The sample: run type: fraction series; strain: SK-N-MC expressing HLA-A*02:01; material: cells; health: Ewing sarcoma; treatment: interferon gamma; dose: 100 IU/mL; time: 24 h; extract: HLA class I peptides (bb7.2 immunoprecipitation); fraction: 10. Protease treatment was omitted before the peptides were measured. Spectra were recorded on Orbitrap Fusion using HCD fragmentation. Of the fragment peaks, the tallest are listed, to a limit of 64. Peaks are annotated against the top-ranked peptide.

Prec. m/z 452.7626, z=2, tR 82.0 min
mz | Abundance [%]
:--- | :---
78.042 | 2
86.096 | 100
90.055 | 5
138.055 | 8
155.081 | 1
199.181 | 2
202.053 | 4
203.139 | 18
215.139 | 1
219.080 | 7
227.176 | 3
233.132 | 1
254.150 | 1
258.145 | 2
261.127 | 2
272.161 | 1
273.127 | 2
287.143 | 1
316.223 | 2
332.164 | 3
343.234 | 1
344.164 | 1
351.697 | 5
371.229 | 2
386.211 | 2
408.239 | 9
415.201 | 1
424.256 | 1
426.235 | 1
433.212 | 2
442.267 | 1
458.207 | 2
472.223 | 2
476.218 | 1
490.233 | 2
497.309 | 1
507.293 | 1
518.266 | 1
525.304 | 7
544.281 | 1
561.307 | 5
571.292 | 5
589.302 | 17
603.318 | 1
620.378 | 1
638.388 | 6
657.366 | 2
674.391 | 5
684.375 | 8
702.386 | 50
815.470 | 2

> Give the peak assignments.
90.06 is y1 +A | 203.14 is y2 +L | 316.22 is y3 +L | 219.08 is b2 +AM[Oxidation] | 332.16 is b3 +L | 433.21 is b4 +T | 490.23 is b5 +G | 589.30 is b6 +V | 702.39 is b7 +L | 815.47 is b8 +L | 155.08 is b2-CH4SO | 415.20 is b4-H2O | 426.24 is b5-CH4SO | 472.22 is b5-H2O | 525.30 is b6-CH4SO | 571.29 is b6-H2O | 638.39 is b7-CH4SO | 684.38 is b7-H2O | 561.31 is a6 | 674.39 is a7 | 199.18 is int. LL-CO | 215.14 is int. LT | 227.18 is int. LL | 233.13 is int. M[Oxidation]L-CO | 254.15 is int. LTG-H2O | 258.15 is int. TGV | 261.13 is int. M[Oxidation]L | 272.16 is int. LTG | 371.23 is int. LTGV | 86.10 is immonium L/I

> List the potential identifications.
AM[Oxidation]LTGVLLA
Probability correct: 0.99

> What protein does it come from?
eIF5-mimic protein 2 (BZW1, Q7L1Q6), residues 151 to 159.

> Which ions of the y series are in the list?
y1, y2 and y3.